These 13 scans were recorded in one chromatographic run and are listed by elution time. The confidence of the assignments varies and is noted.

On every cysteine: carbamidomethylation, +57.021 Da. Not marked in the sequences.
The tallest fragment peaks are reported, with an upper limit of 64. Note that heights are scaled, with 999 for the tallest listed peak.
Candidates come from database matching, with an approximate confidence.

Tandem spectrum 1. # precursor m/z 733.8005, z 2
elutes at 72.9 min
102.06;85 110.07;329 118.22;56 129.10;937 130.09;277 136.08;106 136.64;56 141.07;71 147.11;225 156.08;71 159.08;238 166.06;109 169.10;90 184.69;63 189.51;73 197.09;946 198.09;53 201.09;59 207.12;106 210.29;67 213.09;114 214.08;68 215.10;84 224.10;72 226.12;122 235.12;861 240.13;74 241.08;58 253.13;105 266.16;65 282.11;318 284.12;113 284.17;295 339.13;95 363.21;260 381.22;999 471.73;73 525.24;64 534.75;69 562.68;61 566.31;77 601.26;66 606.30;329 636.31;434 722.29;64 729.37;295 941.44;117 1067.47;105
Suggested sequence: (+42.01)-TASGS(+79.97)PDYGQPHK, medium, 80%; (+42.01)-TAS(+79.97)GSPDYGQPHK, very low, 15%
Same sequence; the site is what is uncertain.
Assignments for the first candidate: 110.07: H immonium, 129.10: y1-H2O, 130.09: y1-NH3, 136.08: Y immonium, 141.07: AS-H2O internal, 147.11: y1, 159.08: AS internal, 197.09: b2-H2O, 207.12: PH-CO internal, 213.09: PD internal, 215.10: b2, 226.12: QP internal, 235.12: PH internal, 266.16: y2-H2O, 284.12: b3-H2O, 284.17: y2, 363.21: y3-H2O, 381.22: y3, 566.31: y5, 729.37: y6, 941.44: y8

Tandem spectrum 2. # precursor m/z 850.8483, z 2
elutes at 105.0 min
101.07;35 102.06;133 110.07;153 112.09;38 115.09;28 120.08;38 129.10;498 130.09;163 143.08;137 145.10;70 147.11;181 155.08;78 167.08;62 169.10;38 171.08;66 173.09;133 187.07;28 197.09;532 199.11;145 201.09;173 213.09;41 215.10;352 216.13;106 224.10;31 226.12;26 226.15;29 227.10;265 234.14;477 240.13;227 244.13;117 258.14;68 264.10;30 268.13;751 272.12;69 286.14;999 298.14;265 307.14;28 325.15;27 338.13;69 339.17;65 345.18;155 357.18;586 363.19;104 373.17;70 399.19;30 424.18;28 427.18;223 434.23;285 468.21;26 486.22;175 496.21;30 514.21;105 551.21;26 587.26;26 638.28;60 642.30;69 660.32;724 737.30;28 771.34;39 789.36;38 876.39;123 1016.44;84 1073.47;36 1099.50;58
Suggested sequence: (+42.01)-ATAAETS(+79.97)ASEPEAESK, fairly high, 90%; (+42.01)-ATAAET(+79.97)SASEPEAESK, very low, 5%
Same sequence; the site is what is uncertain.
Modified residues: acetylation on the N-terminus and phosphorylation on S7 | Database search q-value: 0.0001
Assignments for the first candidate: 102.06: E immonium, 115.09: AA-CO internal, 129.10: y1-H2O, 130.09: y1-NH3, 143.08: AA internal, 145.10: TA-CO internal, 147.11: y1, 155.08: TA-H2O internal, 173.09: TA internal, 197.09: b2-H2O, 199.11: EP-CO internal, 201.09: AE internal, 215.10: b2, 216.13: y2-H2O, 226.12: TAA-H2O internal, 227.10: EP internal, 234.14: y2, 244.13: TAA internal, 258.14: a3, 268.13: b3-H2O, 272.12: AAE internal, 286.14: b3, 298.14: PEA internal, 339.17: b4-H2O, 345.18: y3-H2O, 357.18: b4, 363.19: y3, 373.17: TAAE internal, 427.18: EPEA internal, 434.23: y4, 468.21: b5-H2O, 486.22: b5, 514.21: PEAES internal, 587.26: b6, 642.30: y6-H2O, 660.32: y6, 789.36: y7, 876.39: y8, 1016.44: y10-H3PO4

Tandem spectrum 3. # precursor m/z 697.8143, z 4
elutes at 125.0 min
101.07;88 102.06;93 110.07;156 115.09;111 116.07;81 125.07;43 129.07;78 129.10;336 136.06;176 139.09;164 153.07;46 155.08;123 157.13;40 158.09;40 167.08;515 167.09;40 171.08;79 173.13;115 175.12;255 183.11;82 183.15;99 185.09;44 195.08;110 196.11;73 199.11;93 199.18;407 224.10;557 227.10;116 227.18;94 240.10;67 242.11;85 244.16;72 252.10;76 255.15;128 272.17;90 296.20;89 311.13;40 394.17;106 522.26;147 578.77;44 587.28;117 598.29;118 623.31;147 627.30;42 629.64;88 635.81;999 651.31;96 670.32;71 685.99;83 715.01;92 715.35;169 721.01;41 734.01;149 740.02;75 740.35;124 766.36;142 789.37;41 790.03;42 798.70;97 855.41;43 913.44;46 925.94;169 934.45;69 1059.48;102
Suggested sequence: IIS(+79.97)PGSSTPSSTRS(+79.97)PPPGRDESYPR, medium, 75%; another sequence or form, very low, 25%
Assignments: 102.06: E immonium, 158.09: y1-NH3, 175.12: y1, 199.18: a2, 224.10: PGS-H2O internal, 227.18: b2, 242.11: PGS internal, 255.15: y2-NH3, 272.17: y2, 296.20: b3-H3PO4, 394.17: b3, 522.26: y4, 578.77: y10-NH3²⁺, 587.28: y10²⁺, 627.30: y11-NH3²⁺, 635.81: y11²⁺, 651.31: y5, 670.32: y12-H3PO4²⁺, 934.45: y17-H3PO4²⁺, 1059.48: y9-NH3

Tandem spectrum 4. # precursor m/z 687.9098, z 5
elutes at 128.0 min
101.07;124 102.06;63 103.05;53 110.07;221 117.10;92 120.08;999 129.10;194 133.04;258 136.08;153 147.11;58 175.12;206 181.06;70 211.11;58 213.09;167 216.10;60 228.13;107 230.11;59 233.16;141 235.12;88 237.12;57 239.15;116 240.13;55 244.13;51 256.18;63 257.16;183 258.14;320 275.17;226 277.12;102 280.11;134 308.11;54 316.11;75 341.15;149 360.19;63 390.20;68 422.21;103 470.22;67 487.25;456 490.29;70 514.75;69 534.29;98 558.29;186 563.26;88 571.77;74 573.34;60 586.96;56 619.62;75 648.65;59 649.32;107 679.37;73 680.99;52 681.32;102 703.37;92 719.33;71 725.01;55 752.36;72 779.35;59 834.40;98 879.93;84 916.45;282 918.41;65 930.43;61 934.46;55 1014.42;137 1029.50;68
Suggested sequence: FLS(+79.97)RSVEDVRPHHTDANNQSACFEAPDQK, low, 50%; FLSRS(+79.97)VEDVRPHHTDANNQSACFEAPDQK, low, 40%
Same sequence; the site is what is uncertain.
Assignments for the first candidate: 101.07: Q immonium, 102.06: E immonium, 110.07: H immonium, 120.08: F immonium, 129.10: y1-H2O, 133.04: C(cam) immonium, 147.11: y1, 213.09: PD internal, 216.10: QS internal, 233.16: a2, 235.12: PH internal, 244.13: y4²⁺, 256.18: VR internal, 257.16: y2-H2O, 258.14: y2-NH3, 275.17: y2, 277.12: FE internal, 280.11: CF-CO internal, 308.11: CF internal, 341.15: PDQ internal, 390.20: y3, 470.22: y4-NH3, 487.25: y4, 490.29: VRPH internal, 558.29: y5, 619.62: b15³⁺, 681.32: b17³⁺, 703.37: b12-H3PO4²⁺, 719.33: b18³⁺, 752.36: b12²⁺, 834.40: y7, 879.93: b15-H3PO4²⁺, 916.45: b8-H3PO4, 1014.42: b8, 1029.50: b18-H3PO4²⁺

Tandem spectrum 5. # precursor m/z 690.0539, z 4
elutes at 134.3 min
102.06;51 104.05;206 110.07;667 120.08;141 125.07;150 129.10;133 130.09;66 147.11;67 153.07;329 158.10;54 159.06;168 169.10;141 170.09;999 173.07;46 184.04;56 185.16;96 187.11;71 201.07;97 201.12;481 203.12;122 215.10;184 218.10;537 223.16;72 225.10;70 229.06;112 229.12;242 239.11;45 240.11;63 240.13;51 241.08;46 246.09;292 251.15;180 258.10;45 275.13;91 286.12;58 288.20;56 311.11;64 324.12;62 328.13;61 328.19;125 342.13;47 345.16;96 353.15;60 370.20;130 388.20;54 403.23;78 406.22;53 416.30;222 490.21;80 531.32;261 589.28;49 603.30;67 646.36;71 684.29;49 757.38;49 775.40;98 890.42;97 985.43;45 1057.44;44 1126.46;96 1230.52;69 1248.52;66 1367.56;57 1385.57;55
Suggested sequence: NMVDLVNTHHLHS(+79.97)SSDDEDDRLK, very low, 35%; NMVDLVNTHHLHSS(+79.97)SDDEDDRLK, very low, 25%; NMVDLVNTHHLHSSS(+79.97)DDEDDRLK, very low, 25%; another sequence or form, very low, 15%
Same sequence; the site is what is uncertain.
Assignments for the first candidate: 102.06: E immonium, 104.05: M immonium, 110.07: H immonium, 129.10: y1-H2O, 130.09: y1-NH3, 147.11: y1, 218.10: a2, 229.06: b2-NH3, 246.09: b2, 328.13: b3-NH3, 328.19: VDL internal, 345.16: b3, 353.15: NTH internal, 388.20: y6²⁺, 416.30: y3, 490.21: NTHH internal, 531.32: y4, 646.36: y5, 757.38: y6-H2O, 775.40: y6, 890.42: y7, 1248.52: y11-H3PO4

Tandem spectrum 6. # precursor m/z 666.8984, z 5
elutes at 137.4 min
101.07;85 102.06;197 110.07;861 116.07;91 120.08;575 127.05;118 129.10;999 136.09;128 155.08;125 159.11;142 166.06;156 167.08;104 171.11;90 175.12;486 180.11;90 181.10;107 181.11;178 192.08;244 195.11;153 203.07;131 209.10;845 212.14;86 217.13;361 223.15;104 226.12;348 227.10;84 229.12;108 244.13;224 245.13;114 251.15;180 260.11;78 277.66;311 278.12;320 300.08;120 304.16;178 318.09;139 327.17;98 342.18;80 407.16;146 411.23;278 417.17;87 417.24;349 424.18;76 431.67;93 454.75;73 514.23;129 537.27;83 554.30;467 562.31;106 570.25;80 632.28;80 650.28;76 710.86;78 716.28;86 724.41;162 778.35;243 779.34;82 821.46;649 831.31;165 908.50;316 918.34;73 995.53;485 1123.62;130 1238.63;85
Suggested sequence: AHS(+79.97)EKDQPPFGDSDDSVEADKSSPGIHLER, fairly high, 85%; AHSEKDQPPFGDS(+79.97)DDSVEADKSSPGIHLER, very low, 5%; AHSEKDQPPFGDSDDS(+79.97)VEADKSSPGIHLER, very low, 5%
Same sequence; the site is what is uncertain.
Modified residues: phosphorylation on S3 | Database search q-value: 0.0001
Assignments for the first candidate: 101.07: Q immonium, 102.06: E immonium, 110.07: H immonium, 120.08: F immonium, 155.08: PG internal, 171.11: GI internal, 175.12: y1, 181.11: a2, 195.11: PP internal, 203.07: DS internal, 209.10: b2, 217.13: PF-CO internal, 223.15: IH-CO internal, 226.12: QP internal, 229.12: VE internal, 244.13: KD internal, 245.13: PF internal, 251.15: IH internal, 277.66: y4²⁺, 278.12: b3-H3PO4, 300.08: DSD-H2O internal, 304.16: y2, 318.09: DSD internal, 342.18: PPF internal, 407.16: b4-H3PO4, 411.23: y7²⁺, 417.17: PFGD internal, 417.24: y3, 454.75: y8²⁺, 514.23: PPFGD internal, 537.27: y4-NH3, 554.30: y4, 562.31: y10²⁺, 650.28: b6-H3PO4, 710.86: y13-H2O²⁺, 724.41: y6, 778.35: b7-H3PO4, 821.46: y7, 908.50: y8, 995.53: y9, 1123.62: y10, 1238.63: y11

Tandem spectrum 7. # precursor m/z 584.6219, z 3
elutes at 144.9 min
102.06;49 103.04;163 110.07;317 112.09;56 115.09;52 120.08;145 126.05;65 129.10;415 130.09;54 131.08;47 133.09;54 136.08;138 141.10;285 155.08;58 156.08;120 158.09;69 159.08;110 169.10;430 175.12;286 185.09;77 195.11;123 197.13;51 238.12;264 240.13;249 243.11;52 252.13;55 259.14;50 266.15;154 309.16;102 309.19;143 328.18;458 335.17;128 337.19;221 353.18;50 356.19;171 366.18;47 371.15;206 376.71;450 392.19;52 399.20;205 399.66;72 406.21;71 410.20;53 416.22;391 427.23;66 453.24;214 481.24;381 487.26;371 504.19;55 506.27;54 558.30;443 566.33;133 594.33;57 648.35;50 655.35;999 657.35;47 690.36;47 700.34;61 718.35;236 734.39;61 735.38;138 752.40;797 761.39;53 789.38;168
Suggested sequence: APS(+79.97)APPGTGALPPAAPSGR, fairly high, 90%; APSAPPGT(+79.97)GALPPAAPSGR, very low, 10%
Same sequence; the site is what is uncertain.
Modified residues: phosphorylation on S3 | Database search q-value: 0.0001
Assignments for the first candidate: 112.09: R-NH3 immonium, 131.08: GT-CO internal, 141.10: a2, 155.08: PG internal, 158.09: y1-NH3, 159.08: GT internal, 169.10: b2, 175.12: y1, 185.09: PS internal, 195.11: PP internal, 238.12: b3-H3PO4, 240.13: PAA internal, 252.13: PPG internal, 266.15: APP internal, 309.16: b4-H3PO4, 328.18: y7²⁺, 337.19: PPAA internal, 353.18: PPGT internal, 376.71: y8²⁺, 399.20: y4-NH3, 406.21: b5-H3PO4, 410.20: PPGTG internal, 416.22: y4, 481.24: PPGTGA internal, 487.26: y5, 504.19: b5, 558.30: y6, 655.35: y7, 718.35: b9-H3PO4, 734.39: y8-H2O, 735.38: y8-NH3, 752.40: y8, 789.38: b10-H3PO4

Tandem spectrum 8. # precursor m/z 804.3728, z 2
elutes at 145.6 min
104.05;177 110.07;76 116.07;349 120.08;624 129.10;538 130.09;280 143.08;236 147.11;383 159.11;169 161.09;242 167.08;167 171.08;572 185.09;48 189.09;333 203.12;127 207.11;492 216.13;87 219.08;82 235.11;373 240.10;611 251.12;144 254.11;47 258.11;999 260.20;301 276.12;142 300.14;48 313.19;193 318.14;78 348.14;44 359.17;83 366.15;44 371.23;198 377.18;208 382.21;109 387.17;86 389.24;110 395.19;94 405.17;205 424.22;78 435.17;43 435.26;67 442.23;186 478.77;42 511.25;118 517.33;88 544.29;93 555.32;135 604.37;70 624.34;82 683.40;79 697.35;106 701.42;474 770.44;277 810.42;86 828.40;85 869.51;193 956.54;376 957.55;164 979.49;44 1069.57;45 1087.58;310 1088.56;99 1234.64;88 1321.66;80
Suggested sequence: STSFMSVS(+79.97)PSKEIK, high, 99%
Modified residues: phosphorylation on S8
Assignments: 104.05: M immonium, 120.08: F immonium, 129.10: y1-H2O, 130.09: y1-NH3, 147.11: y1, 161.09: a2, 167.08: PS-H2O internal, 171.08: b2-H2O, 185.09: PS internal, 189.09: b2, 207.11: SF-CO internal, 216.13: SK internal, 219.08: MS internal, 235.11: SF internal, 258.11: b3-H2O, 260.20: y2, 276.12: b3, 313.19: PSK internal, 348.14: SFM-H2O internal, 366.15: SFM internal, 371.23: y3-H2O, 389.24: y3, 405.17: b4-H2O, 435.26: y8-H3PO4²⁺, 442.23: PSKE internal, 478.77: y9-H3PO4²⁺, 517.33: y4, 544.29: y10-H3PO4²⁺, 555.32: PSKEI internal, 604.37: y5, 683.40: y6-H2O, 701.42: y6, 770.44: y7-H3PO4, 869.51: y8-H3PO4, 956.54: y9-H3PO4, 1087.58: y10-H3PO4, 1234.64: y11-H3PO4

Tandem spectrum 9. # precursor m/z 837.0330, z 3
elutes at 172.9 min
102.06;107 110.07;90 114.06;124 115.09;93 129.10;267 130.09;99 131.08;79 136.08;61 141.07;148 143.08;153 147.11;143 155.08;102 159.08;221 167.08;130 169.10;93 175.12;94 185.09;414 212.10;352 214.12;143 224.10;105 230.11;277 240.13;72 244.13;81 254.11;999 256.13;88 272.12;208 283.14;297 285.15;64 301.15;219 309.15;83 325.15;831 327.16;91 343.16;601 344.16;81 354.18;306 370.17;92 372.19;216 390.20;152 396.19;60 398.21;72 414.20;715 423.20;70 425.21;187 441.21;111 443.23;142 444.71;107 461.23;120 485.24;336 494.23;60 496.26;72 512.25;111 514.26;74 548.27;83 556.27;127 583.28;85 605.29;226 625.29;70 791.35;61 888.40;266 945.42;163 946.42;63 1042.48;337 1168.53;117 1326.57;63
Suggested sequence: (+42.01)-AASAAAASAAAASAASGS(+79.97)PGPGEGSAGGEK, medium, 70%; (+42.01)-AASAAAASAAAASAAS(+79.97)GSPGPGEGSAGGEK, very low, 10%; (+42.01)-AASAAAASAAAAS(+79.97)AASGSPGPGEGSAGGEK, very low, 10%; (+42.01)-AASAAAAS(+79.97)AAAASAASGSPGPGEGSAGGEK, very low, 5%
Same sequence; the site is what is uncertain.
Assignments for the first candidate: 102.06: E immonium, 114.06: b1, 115.09: AA-CO internal, 129.10: y1-H2O, 130.09: y1-NH3, 131.08: AS-CO internal, 141.07: AS-H2O internal, 143.08: AA internal, 147.11: y1, 155.08: PG internal, 159.08: AS internal, 167.08: b2-H2O, 185.09: b2, 212.10: GPG internal, 214.12: AAA internal, 230.11: ASA internal, 244.13: a3, 254.11: b3-H2O, 272.12: b3, 285.15: AAAA internal, 301.15: ASAA internal, 309.15: PGPG internal, 325.15: b4-H2O, 343.16: b4, 372.19: y4-H2O, 390.20: y4, 414.20: b5, 443.23: y5-H2O, 444.71: y10²⁺, 461.23: y5, 485.24: b6, 548.27: y6, 556.27: b7, 605.29: y7, 625.29: b8-H2O, 791.35: y9, 888.40: y10, 945.42: y11, 1042.48: y12, 1168.53: y14-H3PO4

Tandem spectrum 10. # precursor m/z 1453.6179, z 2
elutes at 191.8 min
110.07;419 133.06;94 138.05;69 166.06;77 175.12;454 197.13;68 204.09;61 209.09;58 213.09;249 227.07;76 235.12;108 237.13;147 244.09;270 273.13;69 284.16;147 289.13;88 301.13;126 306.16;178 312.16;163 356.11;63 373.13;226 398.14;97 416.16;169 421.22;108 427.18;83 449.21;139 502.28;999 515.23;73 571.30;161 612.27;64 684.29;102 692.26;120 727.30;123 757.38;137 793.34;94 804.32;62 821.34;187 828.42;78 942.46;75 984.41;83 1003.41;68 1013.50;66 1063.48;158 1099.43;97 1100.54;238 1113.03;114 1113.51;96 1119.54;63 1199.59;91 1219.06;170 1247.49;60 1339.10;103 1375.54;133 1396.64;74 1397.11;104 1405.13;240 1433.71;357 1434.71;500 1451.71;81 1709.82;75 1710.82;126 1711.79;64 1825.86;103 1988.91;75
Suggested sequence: DQEPDVHYDFEPHVSANAWS(+79.97)PVMR, high, 99%
Modified residues: phosphorylation on S20
Assignments: 110.07: H immonium, 175.12: y1, 197.13: PV internal, 213.09: PD internal, 227.07: b2-NH3, 235.12: PH internal, 237.13: VH internal, 244.09: b2, 273.13: HY-CO internal, 289.13: y2-NH3, 301.13: HY internal, 306.16: y2, 312.16: PDV internal, 356.11: b3-NH3, 373.13: b3, 416.16: HYD internal, 421.22: PHVS internal, 449.21: PDVH internal, 502.28: y4, 515.23: DVHY internal, 571.30: y5-H3PO4, 612.27: PDVHY internal, 684.29: b6, 727.30: PDVHYD internal, 757.38: y6-H3PO4, 804.32: b7-NH3, 821.34: b7, 828.42: y7-H3PO4, 942.46: y8-H3PO4, 984.41: b8, 1013.50: y9-H3PO4, 1099.43: b9, 1100.54: y10-H3PO4, 1199.59: y11-H3PO4, 1375.54: b11, 1433.71: y13-H3PO4, 1434.71: y13-H3PO4+i, 1709.82: y15-H3PO4, 1710.82: y15-H3PO4+i

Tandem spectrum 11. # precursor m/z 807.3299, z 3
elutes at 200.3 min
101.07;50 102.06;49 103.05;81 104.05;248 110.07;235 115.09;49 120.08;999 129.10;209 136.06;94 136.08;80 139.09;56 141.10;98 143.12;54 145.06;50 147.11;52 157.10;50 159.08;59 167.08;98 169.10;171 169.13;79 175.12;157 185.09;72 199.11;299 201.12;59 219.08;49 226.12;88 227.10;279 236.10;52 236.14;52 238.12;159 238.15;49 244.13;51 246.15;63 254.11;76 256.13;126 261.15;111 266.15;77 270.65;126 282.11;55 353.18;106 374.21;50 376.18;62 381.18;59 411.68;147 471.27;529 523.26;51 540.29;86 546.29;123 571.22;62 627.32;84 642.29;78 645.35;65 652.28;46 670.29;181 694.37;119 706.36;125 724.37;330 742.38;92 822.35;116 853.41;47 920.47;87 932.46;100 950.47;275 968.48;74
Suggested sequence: SAMDS(+79.97)PVPASMFAPEPSS(+79.97)PGAAR, fairly high, 85%; SAMDSPVPAS(+79.97)MFAPEPSS(+79.97)PGAAR, very low, 10%
Same sequence; the site is what is uncertain.
Modified residues: phosphorylation on S5 and phosphorylation on S18
Assignments for the first candidate: 102.06: E immonium, 104.05: M immonium, 120.08: F immonium, 141.10: PA-CO internal, 157.10: PS-CO internal, 159.08: b2, 167.08: PS-H2O internal, 169.10: PA internal, 175.12: y1, 185.09: PS internal, 199.11: PE-CO internal, 219.08: SM internal, 226.12: PGA internal, 227.10: PE internal, 236.14: y5²⁺, 238.12: PAS-H2O internal, 246.15: y2, 256.13: PAS internal, 270.65: y6-H3PO4²⁺, 374.21: y4, 411.68: y8²⁺, 471.27: y5, 540.29: y6-H3PO4, 571.22: b6-H3PO4, 627.32: y7-H3PO4, 670.29: b7-H3PO4, 724.37: y8-H3PO4, 822.35: y8, 853.41: y9-H3PO4, 950.47: y10-H3PO4

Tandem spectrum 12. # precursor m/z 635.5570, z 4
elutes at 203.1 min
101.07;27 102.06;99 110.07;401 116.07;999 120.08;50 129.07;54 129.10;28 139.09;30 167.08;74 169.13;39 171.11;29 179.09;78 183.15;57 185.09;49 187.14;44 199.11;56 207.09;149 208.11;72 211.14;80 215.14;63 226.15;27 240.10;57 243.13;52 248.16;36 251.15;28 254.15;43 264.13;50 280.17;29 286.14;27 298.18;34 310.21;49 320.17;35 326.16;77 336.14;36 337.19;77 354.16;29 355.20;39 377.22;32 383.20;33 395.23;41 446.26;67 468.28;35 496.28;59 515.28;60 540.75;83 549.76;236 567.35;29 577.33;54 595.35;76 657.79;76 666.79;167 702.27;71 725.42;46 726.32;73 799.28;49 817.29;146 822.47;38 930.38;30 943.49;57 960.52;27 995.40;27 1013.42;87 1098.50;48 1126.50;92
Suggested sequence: TPSPLVLEGTIEQSS(+79.97)PPLS(+79.97)PTTK, low, 60%; TPSPLVLEGTIEQS(+79.97)SPPLS(+79.97)PTTK, very low, 20%; TPSPLVLEGT(+79.97)IEQSSPPLS(+79.97)PTTK, very low, 5%
Same sequence; the site is what is uncertain.
Assignments for the first candidate: 101.07: Q immonium, 102.06: E immonium, 116.07: y2-NH3²⁺, 129.10: y1-H2O, 171.11: a2, 199.11: b2, 248.16: y2, 280.17: SPL-H2O internal, 286.14: b3, 298.18: SPL internal, 310.21: PLV internal, 355.20: a4, 383.20: b4, 395.23: PSPL internal, 446.26: y4, 468.28: a5, 496.28: b5, 515.28: y5-H3PO4, 567.35: a6, 577.33: b6-H2O, 595.35: b6, 725.42: y7-H3PO4, 822.47: y8-H3PO4

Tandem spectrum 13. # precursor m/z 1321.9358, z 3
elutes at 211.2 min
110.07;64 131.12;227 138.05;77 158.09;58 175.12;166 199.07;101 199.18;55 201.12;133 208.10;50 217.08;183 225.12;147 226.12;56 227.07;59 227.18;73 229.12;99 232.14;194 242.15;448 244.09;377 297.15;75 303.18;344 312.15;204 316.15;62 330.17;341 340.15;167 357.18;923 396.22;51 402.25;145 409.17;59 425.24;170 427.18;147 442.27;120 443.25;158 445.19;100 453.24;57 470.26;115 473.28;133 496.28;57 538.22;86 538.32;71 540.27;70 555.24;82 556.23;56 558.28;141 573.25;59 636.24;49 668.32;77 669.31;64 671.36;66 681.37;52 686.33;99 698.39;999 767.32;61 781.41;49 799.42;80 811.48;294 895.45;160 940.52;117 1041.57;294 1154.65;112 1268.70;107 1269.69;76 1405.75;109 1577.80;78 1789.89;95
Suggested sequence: LQDISELLATGAGLS(+79.97)ES(+79.97)EAEPDGDHNITELPQAVAGR, low, 40%; LQDISELLAT(+79.97)GAGLS(+79.97)ESEAEPDGDHNITELPQAVAGR, very low, 30%; LQDISELLAT(+79.97)GAGLSES(+79.97)EAEPDGDHNITELPQAVAGR, very low, 30%
Same sequence; the site is what is uncertain.
Assignments for the first candidate: 110.07: H immonium, 158.09: y1-NH3, 175.12: y1, 199.07: SE-H2O internal, 199.18: LL-CO internal, 201.12: IS internal, 217.08: SE internal, 225.12: b2-NH3, 226.12: PQ internal, 227.18: LL internal, 229.12: DI internal, 232.14: y2, 242.15: b2, 244.09: QD internal, 297.15: PQA internal, 303.18: y3, 312.15: ISE-H2O internal, 316.15: DIS internal, 330.17: ISE internal, 340.15: b3-NH3, 357.18: b3, 396.22: PQAV internal, 402.25: y4, 427.18: EAEP internal, 442.27: a4, 443.25: ISEL internal, 445.19: DISE internal, 453.24: b4-NH3, 470.26: b4, 473.28: y5, 540.27: b5-NH3, 636.24: PDGDHN internal, 668.32: b6-H2O, 669.31: b6-NH3, 681.37: y7-NH3, 686.33: b6, 698.39: y7, 781.41: b7-H2O, 799.42: b7, 811.48: y8, 895.45: y17²⁺, 940.52: y9, 1041.57: y10, 1154.65: y11, 1268.70: y12, 1405.75: y13, 1577.80: y15, 1789.89: y17

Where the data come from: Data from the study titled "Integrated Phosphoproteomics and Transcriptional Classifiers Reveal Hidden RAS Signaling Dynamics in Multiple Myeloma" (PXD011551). The sample was sourced from Homo sapiens. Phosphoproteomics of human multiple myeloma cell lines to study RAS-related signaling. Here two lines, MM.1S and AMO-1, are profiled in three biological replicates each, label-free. Conditions of this sample: health: multiple myeloma; strain: MM.1S; extract: phosphopeptide enrichment (Fe3+-IMAC). The peptides result from digestion with trypsin. These are HCD spectra acquired on Q Exactive Plus.